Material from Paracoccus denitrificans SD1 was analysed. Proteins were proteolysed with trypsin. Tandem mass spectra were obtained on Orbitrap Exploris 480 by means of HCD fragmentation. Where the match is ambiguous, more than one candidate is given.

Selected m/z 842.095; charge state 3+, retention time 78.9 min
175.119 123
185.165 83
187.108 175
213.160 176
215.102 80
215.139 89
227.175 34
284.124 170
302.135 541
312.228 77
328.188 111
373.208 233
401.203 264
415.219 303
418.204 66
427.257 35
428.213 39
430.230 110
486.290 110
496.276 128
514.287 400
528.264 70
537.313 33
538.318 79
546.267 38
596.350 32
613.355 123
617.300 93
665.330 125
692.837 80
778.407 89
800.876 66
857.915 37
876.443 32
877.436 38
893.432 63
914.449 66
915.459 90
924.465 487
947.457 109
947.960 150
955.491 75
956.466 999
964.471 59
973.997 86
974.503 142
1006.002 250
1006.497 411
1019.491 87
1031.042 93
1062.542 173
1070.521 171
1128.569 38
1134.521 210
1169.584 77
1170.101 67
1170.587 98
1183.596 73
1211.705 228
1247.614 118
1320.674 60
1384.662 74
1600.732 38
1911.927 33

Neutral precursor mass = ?
Using (m/z − 1.00728) × 3, the mass is 2523.263 Da.

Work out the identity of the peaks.
175.119 y1
185.165 VL-28 internal
187.108 b2
213.160 VL internal
215.102 DV internal
215.139 TI internal
284.124 b3-18
302.135 b3
312.228 VLV internal
328.188 DVL internal
373.208 a4
401.203 b4
415.219 SDVL internal
418.204 y4
427.257 DVLV internal
486.290 a5
496.276 b5-18
514.287 b5
528.264 PTITD internal
546.267 y5
613.355 b6
617.300 y6
665.330 PTITDH internal
692.837 y13(2+)
800.876 y15(2+)
924.465 y18-64(2+)
947.457 y18-18(2+)
947.960 y18-17(2+)
955.491 y10-64
956.466 y18(2+)
973.997 y19-64(2+)
974.503 y19-64(2+) M+1
1006.002 y19(2+)
1006.497 y19(2+) M+1
1019.491 y10
1062.542 y20(2+)
1070.521 y11-64
1134.521 y11
1169.584 y22(2+)
1247.614 y12
1320.674 y13-64
1384.662 y13
1600.732 y15
1911.927 y18

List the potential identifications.
VSDVLVPTITDHIDAAM[+15.9949]LAQAGDR, 0.99

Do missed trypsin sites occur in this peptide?
None.